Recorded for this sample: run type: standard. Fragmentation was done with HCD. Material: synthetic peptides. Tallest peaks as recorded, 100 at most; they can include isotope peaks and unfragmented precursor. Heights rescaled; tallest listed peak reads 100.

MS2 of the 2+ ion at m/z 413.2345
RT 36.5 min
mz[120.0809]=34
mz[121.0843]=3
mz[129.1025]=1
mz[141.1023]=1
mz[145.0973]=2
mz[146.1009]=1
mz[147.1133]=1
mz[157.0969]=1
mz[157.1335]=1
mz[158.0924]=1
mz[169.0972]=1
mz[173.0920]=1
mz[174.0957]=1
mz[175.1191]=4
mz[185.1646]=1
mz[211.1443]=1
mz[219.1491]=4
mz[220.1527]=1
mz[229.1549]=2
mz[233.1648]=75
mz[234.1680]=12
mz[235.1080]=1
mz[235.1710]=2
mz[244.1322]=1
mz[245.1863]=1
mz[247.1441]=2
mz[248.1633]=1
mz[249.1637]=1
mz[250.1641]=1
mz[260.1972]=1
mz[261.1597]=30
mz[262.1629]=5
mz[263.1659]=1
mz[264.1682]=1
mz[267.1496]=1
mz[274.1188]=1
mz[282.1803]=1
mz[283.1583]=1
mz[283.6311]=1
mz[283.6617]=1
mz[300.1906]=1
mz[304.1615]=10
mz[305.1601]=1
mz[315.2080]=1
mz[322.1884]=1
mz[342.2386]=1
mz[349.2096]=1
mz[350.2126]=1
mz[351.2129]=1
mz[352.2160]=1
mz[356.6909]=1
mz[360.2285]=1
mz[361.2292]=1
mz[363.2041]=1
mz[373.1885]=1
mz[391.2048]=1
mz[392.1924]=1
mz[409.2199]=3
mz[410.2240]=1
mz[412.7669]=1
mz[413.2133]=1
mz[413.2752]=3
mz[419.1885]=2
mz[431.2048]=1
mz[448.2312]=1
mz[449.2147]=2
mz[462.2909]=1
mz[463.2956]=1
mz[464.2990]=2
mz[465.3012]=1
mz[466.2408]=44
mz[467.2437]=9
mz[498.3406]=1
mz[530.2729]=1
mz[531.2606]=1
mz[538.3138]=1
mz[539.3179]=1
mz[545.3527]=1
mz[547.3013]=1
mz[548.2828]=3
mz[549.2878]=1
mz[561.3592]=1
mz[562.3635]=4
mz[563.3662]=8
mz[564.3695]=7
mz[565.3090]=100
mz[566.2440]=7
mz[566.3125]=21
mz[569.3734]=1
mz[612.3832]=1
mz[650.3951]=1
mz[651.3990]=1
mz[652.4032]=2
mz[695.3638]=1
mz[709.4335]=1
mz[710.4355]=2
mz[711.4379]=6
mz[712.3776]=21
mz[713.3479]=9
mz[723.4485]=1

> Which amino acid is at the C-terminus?
Arginine, R.

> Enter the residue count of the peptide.
Its length is 7 residues.

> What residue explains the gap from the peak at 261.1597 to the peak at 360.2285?
A residue mass of 99.0684, that of valine (V), matches the observed gap of 99.0688.

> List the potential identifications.
LFVGSFR 99%

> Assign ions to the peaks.
175.1191: y1, 322.1884: y2, 409.2199: y3, 466.2408: y4, 565.3090: y5, 283.1583: y5^2, 712.3776: y6, 356.6909: y6^2, 261.1597: b2, 360.2285: b3, 158.0924: y1-17, 305.1601: y2-17, 391.2048: y3-18, 392.1924: y3-17, 448.2312: y4-18, 449.2147: y4-17, 547.3013: y5-18, 548.2828: y5-17, 233.1648: a2, 129.1025: internal VG-28, 157.0969: internal VG, 219.1491: internal FV-28, 235.1080: internal SF, 247.1441: internal FV, 120.0809: immonium F, 121.0843: immonium F isotope, 220.1527: internal FV-28 isotope, 234.1680: a2 isotope, 235.1710: a2 2nd isotope, 262.1629: b2 isotope, 263.1659: b2 2nd isotope, 264.1682: b2 3rd isotope, 283.6617: y5^2 isotope, 410.2240: y3 isotope, 467.2437: y4 isotope, 549.2878: y5-17 isotope, 566.3125: y5 isotope

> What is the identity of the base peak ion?
m/z 565.3090, ion y5, the last 5 residues (VGSFR), charge 1+.